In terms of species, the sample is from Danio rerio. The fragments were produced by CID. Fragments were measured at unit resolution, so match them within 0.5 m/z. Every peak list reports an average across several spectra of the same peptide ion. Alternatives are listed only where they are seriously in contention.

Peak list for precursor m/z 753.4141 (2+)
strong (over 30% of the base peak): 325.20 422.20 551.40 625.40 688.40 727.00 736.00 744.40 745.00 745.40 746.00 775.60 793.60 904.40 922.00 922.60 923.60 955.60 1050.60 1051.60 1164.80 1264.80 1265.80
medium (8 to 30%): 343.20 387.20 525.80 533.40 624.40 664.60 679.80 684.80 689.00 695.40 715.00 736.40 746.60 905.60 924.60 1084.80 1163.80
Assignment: IQTLKEELEFQK (0.99)
Formula: C68H112N16O22
Intensity explained: 52%
Assigned peaks:
| m/z | ion |
|---|---|
| 325.20 | b3-H2O |
| 343.20 | b3 |
| 422.20 | y3 |
| 525.80 | y8²⁺ |
| 533.40 | y4-H2O |
| 551.40 | y4 |
| 664.60 | y5 |
| 695.40 | b6-H2O |
| 744.40 | precursor-H2O²⁺ |
| 793.60 | y6 |
| 922.60 | y7 |
| 923.60 | y7 13C |
| 955.60 | b8 |
| 1050.60 | y8 |
| 1051.60 | y8 13C |
| 1084.80 | b9 |
| 1163.80 | y9 |
| 1264.80 | y10 |
| 1265.80 | y10 13C |